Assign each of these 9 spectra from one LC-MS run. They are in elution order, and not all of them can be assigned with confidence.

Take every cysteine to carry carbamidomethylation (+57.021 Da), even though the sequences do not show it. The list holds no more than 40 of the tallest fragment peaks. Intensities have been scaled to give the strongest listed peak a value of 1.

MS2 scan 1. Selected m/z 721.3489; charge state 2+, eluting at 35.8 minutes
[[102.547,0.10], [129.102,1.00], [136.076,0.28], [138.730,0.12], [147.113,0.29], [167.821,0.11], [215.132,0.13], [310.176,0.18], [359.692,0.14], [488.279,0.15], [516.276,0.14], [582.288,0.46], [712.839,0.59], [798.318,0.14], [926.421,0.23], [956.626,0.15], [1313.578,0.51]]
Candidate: KGGSSVSQEGTNYK (high)
Elemental formula: C59H96N18O24; Precursor mass error: -0.9 ppm; Order not fixed by the main ion series: K1-V6, S7-E9, G10-N12
Peak identities:
mz,ion
129.102,y1-H2O
712.839,p-NH3 2+
582.288,y5
147.113,y1
136.076,imm. Y
926.421,y8
310.176,y2
488.279,a6
516.276,b6

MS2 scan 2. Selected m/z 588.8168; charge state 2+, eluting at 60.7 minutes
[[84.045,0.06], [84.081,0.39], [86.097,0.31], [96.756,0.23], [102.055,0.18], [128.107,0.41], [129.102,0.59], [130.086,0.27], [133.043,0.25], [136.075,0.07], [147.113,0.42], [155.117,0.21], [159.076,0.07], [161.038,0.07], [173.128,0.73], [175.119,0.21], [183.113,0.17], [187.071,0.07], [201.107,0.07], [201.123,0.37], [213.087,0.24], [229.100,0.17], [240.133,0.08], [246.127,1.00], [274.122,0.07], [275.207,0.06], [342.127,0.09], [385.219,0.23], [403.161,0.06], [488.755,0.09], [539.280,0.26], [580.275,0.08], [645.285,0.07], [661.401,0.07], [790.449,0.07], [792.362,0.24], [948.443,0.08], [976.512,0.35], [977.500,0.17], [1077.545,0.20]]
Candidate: VTGEEWTVKK (very high)
Elemental formula: C53H85N13O17; Precursor mass error: +0.3 ppm; Order not fixed by the main ion series: G3-E4, W6-V8
Peak identities:
mz,ion
173.128,a2
129.102,y1-H2O
147.113,y1
84.081,imm. K-NH3
201.123,b2
976.512,y8
130.086,y1-NH3
539.280,y9 2+
1077.545,y9
102.055,imm. E
183.113,b2-H2O
488.755,y8 2+
240.133,b3-H2O
790.449,y6
661.401,y5
275.207,y2
84.045,imm. E-H2O

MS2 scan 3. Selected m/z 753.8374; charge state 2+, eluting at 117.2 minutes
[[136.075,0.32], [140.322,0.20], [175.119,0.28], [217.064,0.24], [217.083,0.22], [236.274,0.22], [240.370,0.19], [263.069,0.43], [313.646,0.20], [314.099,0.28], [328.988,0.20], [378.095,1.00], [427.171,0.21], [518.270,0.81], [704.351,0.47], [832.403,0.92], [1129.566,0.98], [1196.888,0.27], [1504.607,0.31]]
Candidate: M(+15.99)DDPTVQWSQQR (very high)
Elemental formula: C62H95N19O23S; Precursor mass error: +2.2 ppm; Order not fixed by the main ion series: M1-D2, P4-V6, S9-Q11
Peak identities:
mz,ion
378.095,b3
1129.566,y9
832.403,y6
518.270,y4
704.351,y5
263.069,b2
314.099,b3-CH4SO
175.119,y1

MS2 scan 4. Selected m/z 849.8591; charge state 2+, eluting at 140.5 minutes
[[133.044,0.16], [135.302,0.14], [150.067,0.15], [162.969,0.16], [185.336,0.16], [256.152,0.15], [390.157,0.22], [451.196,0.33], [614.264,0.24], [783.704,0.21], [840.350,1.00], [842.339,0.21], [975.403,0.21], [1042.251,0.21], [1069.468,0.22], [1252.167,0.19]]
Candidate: GAINDCDLPEYCSGK (low)
Peak identities:
mz,ion
840.350,y7
451.196,y4
614.264,y5
842.339,b8-NH3
133.044,imm. C(cam)

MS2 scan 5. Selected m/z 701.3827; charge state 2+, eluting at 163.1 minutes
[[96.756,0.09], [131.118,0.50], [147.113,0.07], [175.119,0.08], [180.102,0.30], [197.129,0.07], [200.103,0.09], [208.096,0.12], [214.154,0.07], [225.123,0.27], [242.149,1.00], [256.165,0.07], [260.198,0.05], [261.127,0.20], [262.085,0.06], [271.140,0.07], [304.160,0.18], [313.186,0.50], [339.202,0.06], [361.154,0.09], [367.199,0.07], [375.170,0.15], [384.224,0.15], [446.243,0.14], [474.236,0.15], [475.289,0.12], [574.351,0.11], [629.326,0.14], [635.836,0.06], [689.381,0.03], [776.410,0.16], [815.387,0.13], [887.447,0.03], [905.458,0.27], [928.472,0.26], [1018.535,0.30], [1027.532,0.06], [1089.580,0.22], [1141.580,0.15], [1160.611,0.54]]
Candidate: LQAALESDVNTLK (very high)
Elemental formula: C60H104N16O22; Precursor mass error: -0.2 ppm; Order not fixed by the main ion series: L1-Q2, N10-T11
Peak identities:
mz,ion
242.149,b2
1160.611,y11
313.186,b3
1018.535,y9
225.123,b2-NH3
905.458,y8
1089.580,y10
776.410,y7
384.224,b4
475.289,y4
574.351,y5
200.103,internal-QA
256.165,internal-AAL
367.199,b4-NH3
147.113,y1
271.140,internal-QAA
214.154,a2
635.836,y12-H2O 2+
260.198,y2
689.381,y6
887.447,y8-H2O

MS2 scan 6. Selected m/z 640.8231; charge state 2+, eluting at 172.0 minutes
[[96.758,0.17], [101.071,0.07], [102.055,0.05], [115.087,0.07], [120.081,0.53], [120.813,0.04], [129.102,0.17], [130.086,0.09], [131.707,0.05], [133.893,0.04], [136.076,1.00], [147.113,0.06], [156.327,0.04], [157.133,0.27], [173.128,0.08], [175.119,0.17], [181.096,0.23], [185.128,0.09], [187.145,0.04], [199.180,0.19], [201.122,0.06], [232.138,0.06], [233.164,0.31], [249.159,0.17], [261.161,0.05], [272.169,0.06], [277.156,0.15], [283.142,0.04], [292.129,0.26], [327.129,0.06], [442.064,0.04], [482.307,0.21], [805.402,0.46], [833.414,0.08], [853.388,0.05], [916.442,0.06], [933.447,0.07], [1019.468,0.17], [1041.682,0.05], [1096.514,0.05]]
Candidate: ALYQYCPLPR (high)
Elemental formula: C59H89N15O15S; Precursor mass error: -5.2 ppm; Order not fixed by the main ion series: A1-L2, Y5-C6, P7-L8
Peak identities:
mz,ion
136.076,imm. Y
805.402,y6
157.133,a2
292.129,internal-YQ
482.307,y4
249.159,internal-LY-CO
175.119,y1
277.156,internal-LY
185.128,b2
101.071,imm. Q
933.447,y7
272.169,y2
916.442,y7-NH3
1096.514,y8

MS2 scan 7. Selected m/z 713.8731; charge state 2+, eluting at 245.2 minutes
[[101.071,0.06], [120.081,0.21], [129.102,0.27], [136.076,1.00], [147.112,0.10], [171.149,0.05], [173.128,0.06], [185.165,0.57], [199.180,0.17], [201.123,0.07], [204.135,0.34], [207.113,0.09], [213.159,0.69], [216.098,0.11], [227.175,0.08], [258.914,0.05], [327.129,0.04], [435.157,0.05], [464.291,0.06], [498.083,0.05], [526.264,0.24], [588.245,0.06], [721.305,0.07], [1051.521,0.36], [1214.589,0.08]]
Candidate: VLYPNDNFFIGK (high)
Elemental formula: C69H99N15O18; Precursor mass error: +1.7 ppm; Order not fixed by the main ion series: V1-L2, P4-F8, F9-I10
Peak identities:
mz,ion
136.076,imm. Y
213.159,b2
185.165,a2
1051.521,y9
204.135,y2
129.102,y1-H2O
526.264,y9 2+
120.081,imm. F
147.112,y1
1214.589,y10
464.291,y4
588.245,internal-PNDNF
327.129,internal-PND

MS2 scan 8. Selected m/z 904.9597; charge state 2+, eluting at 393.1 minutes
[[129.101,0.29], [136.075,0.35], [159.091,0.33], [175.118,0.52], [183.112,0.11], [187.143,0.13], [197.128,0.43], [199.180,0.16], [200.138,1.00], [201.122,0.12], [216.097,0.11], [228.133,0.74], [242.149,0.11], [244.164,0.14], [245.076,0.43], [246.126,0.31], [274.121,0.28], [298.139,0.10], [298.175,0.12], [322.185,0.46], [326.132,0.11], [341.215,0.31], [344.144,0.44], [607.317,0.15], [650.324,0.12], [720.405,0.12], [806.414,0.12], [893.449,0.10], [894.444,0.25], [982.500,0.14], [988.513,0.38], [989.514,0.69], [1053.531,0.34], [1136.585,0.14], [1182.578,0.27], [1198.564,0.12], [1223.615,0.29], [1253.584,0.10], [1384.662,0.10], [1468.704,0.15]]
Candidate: NIINTAEAFDLGLDFR (very high)
Elemental formula: C81H125N21O26; Precursor mass error: -3.1 ppm; Order not fixed by the main ion series: N1-I2, N4-A6, F9-D10, G12-D14
Peak identities:
mz,ion
200.138,a2
228.133,b2
175.118,y1
322.185,y2
1053.531,y9
341.215,b3
1182.578,y10
1468.704,y13
607.317,y5
982.500,y8
720.405,y6

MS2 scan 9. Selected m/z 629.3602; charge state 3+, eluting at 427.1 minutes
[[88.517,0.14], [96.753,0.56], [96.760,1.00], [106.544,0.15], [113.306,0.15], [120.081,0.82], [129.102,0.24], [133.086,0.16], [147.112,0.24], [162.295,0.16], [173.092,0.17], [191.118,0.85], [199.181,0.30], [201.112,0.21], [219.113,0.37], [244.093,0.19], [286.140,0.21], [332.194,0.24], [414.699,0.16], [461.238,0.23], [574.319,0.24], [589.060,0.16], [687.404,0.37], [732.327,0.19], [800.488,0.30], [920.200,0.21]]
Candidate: AFLGDLIGEGLLLLEGQK (high)
Elemental formula: C87H144N20O26; Precursor mass error: +1.4 ppm; Order not fixed by the main ion series: A1-F2, G4-L11, E15-Q17
Peak identities:
mz,ion
191.118,a2
120.081,imm. F
687.404,y6
219.113,b2
800.488,y7
129.102,y1-H2O
332.194,b3
574.319,y5
147.112,y1
461.238,y4
286.140,internal-LGD
244.093,internal-GEG

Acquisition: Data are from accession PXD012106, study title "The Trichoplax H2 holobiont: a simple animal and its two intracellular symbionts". The sample material stems from Trichoplax sp. H2. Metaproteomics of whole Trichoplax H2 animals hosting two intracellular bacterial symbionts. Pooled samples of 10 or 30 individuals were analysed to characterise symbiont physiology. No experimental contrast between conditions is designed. Sample details: material: whole animals. Digestion of the proteins employed trypsin. How were the spectra acquired? On Q Exactive, using HCD.